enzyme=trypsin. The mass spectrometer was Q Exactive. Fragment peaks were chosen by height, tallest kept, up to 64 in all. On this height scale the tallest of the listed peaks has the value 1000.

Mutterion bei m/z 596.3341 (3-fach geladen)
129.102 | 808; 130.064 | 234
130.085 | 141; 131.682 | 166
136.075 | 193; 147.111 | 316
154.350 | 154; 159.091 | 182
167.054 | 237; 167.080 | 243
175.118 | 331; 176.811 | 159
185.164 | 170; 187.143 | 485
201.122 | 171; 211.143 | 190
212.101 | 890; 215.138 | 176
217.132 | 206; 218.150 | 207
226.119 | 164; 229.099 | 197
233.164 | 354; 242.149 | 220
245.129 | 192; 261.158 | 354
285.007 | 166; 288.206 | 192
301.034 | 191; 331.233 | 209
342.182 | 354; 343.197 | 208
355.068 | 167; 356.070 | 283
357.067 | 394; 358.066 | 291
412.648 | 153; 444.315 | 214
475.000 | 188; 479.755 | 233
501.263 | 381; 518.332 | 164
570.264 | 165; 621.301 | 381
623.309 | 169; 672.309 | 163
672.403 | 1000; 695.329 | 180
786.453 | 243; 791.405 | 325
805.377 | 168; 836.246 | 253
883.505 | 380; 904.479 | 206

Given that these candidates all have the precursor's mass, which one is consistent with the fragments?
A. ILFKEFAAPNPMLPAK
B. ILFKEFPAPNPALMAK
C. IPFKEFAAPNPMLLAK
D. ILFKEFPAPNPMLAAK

IPFKEFAAPNPMLLAK, listed as C. b and y ions matched to peaks: 2 for A, 2 for B, 9 for C and 2 for D.

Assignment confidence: 99%
Fragment matches:
| m/z | ion |
|---|---|
| 129.102 | y1-H2O+ |
| 130.085 | y1-NH3+ |
| 147.111 | y1+ |
| 201.122 | y2-NH3+ |
| 211.143 | b2+ |
| 218.150 | y2+ |
| 331.233 | y3+ |
| 342.182 | int PML |
| 444.315 | y4+ |
| 672.403 | y6+ |
| 786.453 | y7+ |
| 883.505 | y8+ |
| 904.479 | b8+ |